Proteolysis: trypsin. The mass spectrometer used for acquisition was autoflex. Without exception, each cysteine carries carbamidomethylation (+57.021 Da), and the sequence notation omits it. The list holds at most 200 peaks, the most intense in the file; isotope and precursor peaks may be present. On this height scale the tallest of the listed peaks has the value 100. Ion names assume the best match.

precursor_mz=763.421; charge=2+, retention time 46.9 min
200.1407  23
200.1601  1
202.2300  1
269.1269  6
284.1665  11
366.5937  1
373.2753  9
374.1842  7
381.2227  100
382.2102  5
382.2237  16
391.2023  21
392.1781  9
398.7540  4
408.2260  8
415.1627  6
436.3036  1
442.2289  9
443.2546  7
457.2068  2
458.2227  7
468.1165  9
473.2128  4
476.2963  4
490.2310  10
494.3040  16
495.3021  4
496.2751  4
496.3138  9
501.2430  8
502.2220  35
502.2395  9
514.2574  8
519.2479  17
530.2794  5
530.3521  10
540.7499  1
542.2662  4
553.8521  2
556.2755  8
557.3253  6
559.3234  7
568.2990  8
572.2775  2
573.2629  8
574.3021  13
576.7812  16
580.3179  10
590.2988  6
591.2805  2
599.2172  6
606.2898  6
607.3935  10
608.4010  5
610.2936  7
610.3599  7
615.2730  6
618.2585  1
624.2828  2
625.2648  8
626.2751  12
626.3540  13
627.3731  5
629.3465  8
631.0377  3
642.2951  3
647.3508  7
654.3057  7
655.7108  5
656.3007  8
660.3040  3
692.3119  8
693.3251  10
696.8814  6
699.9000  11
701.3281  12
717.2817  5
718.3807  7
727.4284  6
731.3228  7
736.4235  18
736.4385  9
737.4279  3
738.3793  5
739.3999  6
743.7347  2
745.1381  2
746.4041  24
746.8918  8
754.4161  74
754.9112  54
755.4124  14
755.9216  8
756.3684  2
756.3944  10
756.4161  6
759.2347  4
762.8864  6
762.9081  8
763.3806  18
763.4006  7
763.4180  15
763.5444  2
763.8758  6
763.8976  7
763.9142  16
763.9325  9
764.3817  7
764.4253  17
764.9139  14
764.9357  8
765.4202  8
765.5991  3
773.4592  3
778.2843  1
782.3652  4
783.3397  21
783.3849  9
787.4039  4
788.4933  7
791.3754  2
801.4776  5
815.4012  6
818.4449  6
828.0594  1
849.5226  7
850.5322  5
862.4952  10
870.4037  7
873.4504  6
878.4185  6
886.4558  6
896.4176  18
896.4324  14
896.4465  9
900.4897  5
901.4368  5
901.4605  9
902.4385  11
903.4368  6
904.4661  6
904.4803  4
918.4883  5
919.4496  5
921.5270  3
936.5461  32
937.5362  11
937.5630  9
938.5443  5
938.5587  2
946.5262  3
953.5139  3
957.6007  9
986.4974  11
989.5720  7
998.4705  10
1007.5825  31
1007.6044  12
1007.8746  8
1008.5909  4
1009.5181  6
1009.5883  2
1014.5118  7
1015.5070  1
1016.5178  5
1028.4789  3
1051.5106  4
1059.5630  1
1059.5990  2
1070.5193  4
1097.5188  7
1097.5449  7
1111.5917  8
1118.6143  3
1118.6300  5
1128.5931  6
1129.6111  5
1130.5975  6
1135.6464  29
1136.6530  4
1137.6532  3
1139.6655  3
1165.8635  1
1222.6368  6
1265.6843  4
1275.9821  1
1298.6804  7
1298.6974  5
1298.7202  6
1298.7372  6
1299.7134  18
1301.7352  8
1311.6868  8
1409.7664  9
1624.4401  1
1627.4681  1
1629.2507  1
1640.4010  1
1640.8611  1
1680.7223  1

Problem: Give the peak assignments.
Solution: y3 = 381.2227 | precursor-H2O^2 = 754.4161 | precursor-H2O^2 13C = 754.9112 | b4-NH3 = 502.2220 | y8 = 936.5461 | y9 = 1007.5825 | y10 = 1135.6464 | a2 = 200.1407 | b3 = 391.2023 | b4 = 519.2479 | y4 = 494.3040 | y3 13C = 382.2237 | precursor^2 = 763.4180 | precursor-H2O^2 13C2 = 755.4124 | b8-NH3 = 902.4385 | y2 = 284.1665 | y5 = 607.3935 | y6 = 736.4385 | b4-H2O = 501.2430 | b5-NH3 = 573.2629 | y10-H2O^2 = 559.3234 | y9-H2O = 989.5720 | y7 = 849.5226 | b9-H2O = 1014.5118 | b8-NH3 13C = 903.4368 | y11 = 1298.7202 | b5 = 590.2988 | b10-NH3 = 1128.5931 | y7 13C = 850.5322 | b8 = 919.4496 | y5 13C = 608.4010 | b8-H2O = 901.4368 | y9 13C = 1008.5909 | y4-H2O = 476.2963 | y10 13C = 1136.6530 | y10 13C2 = 1137.6532 | y10-NH3 = 1118.6143 | b6-NH3 = 660.3040 | b5-H2O = 572.2775 | y9 13C2 = 1009.5883 | b9-H2O 13C = 1015.5070

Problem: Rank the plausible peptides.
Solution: QVYQASLELIPHK
Probability: 0.99